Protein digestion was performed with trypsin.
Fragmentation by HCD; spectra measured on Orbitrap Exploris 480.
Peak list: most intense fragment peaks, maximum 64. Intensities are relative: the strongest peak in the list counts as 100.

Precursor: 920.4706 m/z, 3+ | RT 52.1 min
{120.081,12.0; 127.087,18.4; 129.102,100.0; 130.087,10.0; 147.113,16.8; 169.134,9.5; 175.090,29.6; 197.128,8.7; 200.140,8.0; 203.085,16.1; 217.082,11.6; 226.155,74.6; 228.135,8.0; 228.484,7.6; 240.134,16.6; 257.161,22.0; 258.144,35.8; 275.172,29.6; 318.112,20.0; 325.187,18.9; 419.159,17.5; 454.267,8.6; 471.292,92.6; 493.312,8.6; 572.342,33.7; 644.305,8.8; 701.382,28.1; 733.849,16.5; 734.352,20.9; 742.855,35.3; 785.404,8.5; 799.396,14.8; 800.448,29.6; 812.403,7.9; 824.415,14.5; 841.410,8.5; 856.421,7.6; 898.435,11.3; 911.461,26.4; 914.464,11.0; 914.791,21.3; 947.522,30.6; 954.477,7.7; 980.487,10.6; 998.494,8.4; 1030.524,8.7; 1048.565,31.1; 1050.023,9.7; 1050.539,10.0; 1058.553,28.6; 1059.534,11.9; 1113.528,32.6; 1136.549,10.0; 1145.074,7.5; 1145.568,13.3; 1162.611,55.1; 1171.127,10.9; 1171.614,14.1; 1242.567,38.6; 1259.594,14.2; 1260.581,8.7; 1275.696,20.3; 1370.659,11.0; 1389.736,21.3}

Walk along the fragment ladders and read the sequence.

A neutral mass of 2758.390 Da follows from the precursor at m/z 920.4706 with charge 3+.

y series from the C-terminal end, starting value H2O + H+ (19.018):
y1 147.113: +128.095 = K
y2 275.172: +128.059 = Q
y4 471.292: +196.120 = perhaps P + V (order unknown)
y5 572.342: +101.050 = T
y6 701.382: +129.040 = E
y7 800.448: +99.066 = V
y8 947.522: +147.074 = F
y9 1048.565: +101.043 = T
y10 1162.611: +114.046 = N
y11 1275.696: +113.085 = L/I
y12 1389.736: +114.040 = N
Last y ion to MH+: 1369.66 = a gap that this step does not resolve

b series read N-terminus first; origin at a proton (1.007):
b2 203.085: +202.078 = perhaps A + M, or C + V, or D + S, or T + T (order unknown)
b3 318.112: +115.027 = D
b4 419.159: +101.047 = T
b6 644.305: +225.146 = perhaps K + P (order unknown)
b8 812.403: +168.098 = perhaps A + P (order unknown)
b9 911.461: +99.058 = V
b10 998.494: +87.033 = S
b11 1113.528: +115.034 = D
b12 1242.567: +129.039 = E
b13 1370.659: +128.092 = K

Reading, N- to C-terminus: [202.078]DT[225.146][168.098]VSDEKNLNTFVET[196.120]QK (unresolved stretches are given as masses). L = Leu or Ile.

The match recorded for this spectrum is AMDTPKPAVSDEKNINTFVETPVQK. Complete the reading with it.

AM accounts for the 202.078 gap (calc. 202.078).
PK accounts for the 225.146 gap (calc. 225.148).
PA accounts for the 168.098 gap (calc. 168.090).
PV accounts for the 196.120 gap (calc. 196.121).
Peptide mass: 2758.385 Da (calculated).

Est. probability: 0.99
Interpreted peaks:
* 147.113 = y1
* 275.172 = y2
* 471.292 = y4
* 572.342 = y5
* 701.382 = y6
* 800.448 = y7
* 947.522 = y8
* 1048.565 = y9
* 1162.611 = y10
* 1275.696 = y11
* 1389.736 = y12
* 1058.553 = y19++
* 1171.127 = y21++
* 203.085 = b2
* 318.112 = b3
* 419.159 = b4
* 644.305 = b6
* 812.403 = b8
* 911.461 = b9
* 998.494 = b10
* 1113.528 = b11
* 1242.567 = b12
* 1370.659 = b13
* 742.855 = b14++
* 799.396 = b15++
* 856.421 = b16++
* 980.487 = b18++
* 1145.074 = b21++
* 129.102 = y1-H2O
* 130.087 = y1-NH3
* 257.161 = y2-H2O
* 258.144 = y2-NH3
* 454.267 = y4-NH3
* 1145.568 = y10-NH3
* 1050.023 = y19-NH3++
* 733.849 = b14-H2O++
* 734.352 = b14-NH3++
* 898.435 = b17-NH3++
* 1136.549 = b21-NH3++
* 175.090 = a2
* 914.464 = precursor-H2O+++
* 914.791 = precursor-NH3+++
* 169.134 = int PV-CO
* 197.128 = int PV
* 200.140 = int NI-CO
* 217.082 = int DT
* 226.155 = int PK
* 228.135 = int NI
* 325.187 = int PVQ
* 493.312 = int PKPAV
* 120.081 = F immonium